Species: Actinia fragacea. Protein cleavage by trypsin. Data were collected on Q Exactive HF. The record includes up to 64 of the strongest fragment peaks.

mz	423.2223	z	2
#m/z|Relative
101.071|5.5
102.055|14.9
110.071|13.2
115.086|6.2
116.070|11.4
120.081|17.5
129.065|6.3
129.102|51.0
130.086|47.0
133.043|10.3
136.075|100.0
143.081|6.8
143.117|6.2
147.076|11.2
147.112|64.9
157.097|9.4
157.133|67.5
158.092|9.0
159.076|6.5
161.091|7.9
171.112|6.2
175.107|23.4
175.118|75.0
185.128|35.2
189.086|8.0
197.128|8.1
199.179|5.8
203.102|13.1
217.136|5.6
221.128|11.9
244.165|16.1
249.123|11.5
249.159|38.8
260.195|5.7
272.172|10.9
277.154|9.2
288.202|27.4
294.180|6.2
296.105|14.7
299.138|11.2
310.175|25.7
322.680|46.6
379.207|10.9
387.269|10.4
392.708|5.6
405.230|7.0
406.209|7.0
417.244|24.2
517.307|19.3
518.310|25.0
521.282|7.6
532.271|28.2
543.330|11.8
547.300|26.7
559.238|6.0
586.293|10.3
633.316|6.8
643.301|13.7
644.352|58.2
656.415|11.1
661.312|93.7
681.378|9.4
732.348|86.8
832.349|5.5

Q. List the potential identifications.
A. LAEDELR, fairly confident, 95%

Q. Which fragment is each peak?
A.
imm(E) 102.06
a2 157.13
y1-NH3 158.09
y1 175.12
b2 185.13
y2 288.20
y3 417.24
y4 532.27
y5-H2O 643.30
y5 661.31
y6 732.35

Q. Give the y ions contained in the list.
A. y1, y2, y3, y4, y5 and y6.

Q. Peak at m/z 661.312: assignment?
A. m/z 661.312 is identified as y5, representing the last 5 residues (EDELR), charge 1+.

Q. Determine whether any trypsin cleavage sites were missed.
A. None present.

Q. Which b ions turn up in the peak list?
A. b2.